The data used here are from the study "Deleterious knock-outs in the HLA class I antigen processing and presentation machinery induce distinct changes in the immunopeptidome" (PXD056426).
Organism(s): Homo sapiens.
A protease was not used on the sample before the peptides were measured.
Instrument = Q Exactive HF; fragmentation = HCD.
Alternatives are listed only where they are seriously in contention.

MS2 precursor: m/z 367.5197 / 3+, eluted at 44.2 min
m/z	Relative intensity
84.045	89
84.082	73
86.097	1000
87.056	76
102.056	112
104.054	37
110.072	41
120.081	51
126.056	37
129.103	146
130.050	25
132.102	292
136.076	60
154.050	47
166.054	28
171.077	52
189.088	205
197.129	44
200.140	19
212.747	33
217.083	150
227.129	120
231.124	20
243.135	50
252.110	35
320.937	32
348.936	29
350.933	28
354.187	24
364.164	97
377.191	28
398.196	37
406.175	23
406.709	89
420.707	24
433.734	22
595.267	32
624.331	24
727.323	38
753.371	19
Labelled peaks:
* 132.102 = y1
* 217.083 = b2
* 727.323 = b6
* 364.164 = b6^2
* 420.707 = b7^2
* 243.135 = y2-H2O
* 433.734 = y7-H2O^2
* 595.267 = b5-H2O
* 189.088 = a2
* 252.110 = internal HN
* 84.045 = immonium E-H2O
* 84.082 = immonium K-NH3
* 86.097 = immonium L/I
* 87.056 = immonium N
* 102.056 = immonium E
* 104.054 = immonium M
* 110.072 = immonium H
Proposed sequence: SEMKHNLEL
Match probability: 99%
Explained intensity: 70%
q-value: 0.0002
Protein's organism: Homo sapiens
Order taken from the database: S1-E2, M3-N6